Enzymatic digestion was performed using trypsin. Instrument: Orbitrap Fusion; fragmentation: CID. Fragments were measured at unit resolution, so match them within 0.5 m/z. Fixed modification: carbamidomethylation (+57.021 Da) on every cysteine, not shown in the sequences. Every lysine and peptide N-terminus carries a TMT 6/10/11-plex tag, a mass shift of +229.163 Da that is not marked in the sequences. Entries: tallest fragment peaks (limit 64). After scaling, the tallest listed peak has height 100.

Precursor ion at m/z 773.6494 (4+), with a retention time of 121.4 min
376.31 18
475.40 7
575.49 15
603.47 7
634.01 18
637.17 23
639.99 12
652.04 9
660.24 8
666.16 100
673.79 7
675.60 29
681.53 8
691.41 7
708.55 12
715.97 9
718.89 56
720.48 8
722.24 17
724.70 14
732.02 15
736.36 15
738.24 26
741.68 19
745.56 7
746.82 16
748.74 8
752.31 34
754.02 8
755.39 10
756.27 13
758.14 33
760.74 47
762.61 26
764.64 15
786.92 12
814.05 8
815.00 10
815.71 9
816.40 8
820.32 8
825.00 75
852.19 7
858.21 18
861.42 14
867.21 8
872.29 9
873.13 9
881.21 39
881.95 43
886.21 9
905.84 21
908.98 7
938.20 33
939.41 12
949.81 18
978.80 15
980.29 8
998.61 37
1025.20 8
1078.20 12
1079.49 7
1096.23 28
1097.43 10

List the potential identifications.
DYEVSDSAPHLEGLAEFQENVRK
Conf.: high

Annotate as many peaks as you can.
376.31 → y1 +K
745.56 → y4 +NVR
639.99 → y8(2+)
732.02 → y10(2+) +LA
760.74 → y11(2+) +G
825.00 → y12(2+) +E
881.95 → y13(2+) +L
949.81 → y14(2+) +H
998.61 → y15(2+) +P
718.89 → y17(3+) +SA
637.17 → b3 +DYE
736.36 → b4 +V
938.20 → b6 +SD
1096.23 → b8 +SA
722.24 → b11(2+) +PHL
786.92 → b12(2+) +E
666.16 → y15(3+) or b10(2+)
815.71 → b13(2+) or y12-H2O(2+)
872.29 → b14(2+) or y13-H2O(2+)
1097.43 → b8 iso1

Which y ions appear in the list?
y1, y4, y8, y10, y11, y12, y13, y14, y15 and y17.